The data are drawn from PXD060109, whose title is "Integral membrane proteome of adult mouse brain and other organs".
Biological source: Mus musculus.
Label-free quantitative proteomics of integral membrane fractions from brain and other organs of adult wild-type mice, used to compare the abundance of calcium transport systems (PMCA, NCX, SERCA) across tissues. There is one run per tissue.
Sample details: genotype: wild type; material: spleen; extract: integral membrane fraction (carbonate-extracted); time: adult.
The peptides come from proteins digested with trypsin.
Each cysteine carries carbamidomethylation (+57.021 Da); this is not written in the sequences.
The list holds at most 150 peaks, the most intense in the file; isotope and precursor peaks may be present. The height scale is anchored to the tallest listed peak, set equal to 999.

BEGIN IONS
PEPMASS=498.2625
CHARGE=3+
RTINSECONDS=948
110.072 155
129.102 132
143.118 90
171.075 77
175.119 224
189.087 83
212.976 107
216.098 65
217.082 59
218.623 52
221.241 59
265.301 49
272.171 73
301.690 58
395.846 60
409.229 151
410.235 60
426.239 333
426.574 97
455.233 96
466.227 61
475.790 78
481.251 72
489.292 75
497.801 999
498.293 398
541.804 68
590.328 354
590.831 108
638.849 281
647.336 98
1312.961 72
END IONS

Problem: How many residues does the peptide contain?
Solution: 13 residues long.

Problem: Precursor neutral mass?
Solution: Take the m/z, subtract 1.00728, multiply what remains by 3, and you get 1491.766 Da.

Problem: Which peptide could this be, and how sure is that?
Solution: TDPPKAHVTHHPR
Assignment confidence: 0.95
Lower-ranked matches: -

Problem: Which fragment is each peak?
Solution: 110.072 = Imm-H, 175.119 = y1, 189.087 = a2, 217.082 = b2, 272.171 = y2, 409.229 = y3, 410.235 = y3 M+1, 426.239 = y11^3, 426.574 = y11^3 M+1, 541.804 = y9^2, 590.328 = y10^2, 590.831 = y10^2 M+1, 638.849 = y11^2, 647.336 = y5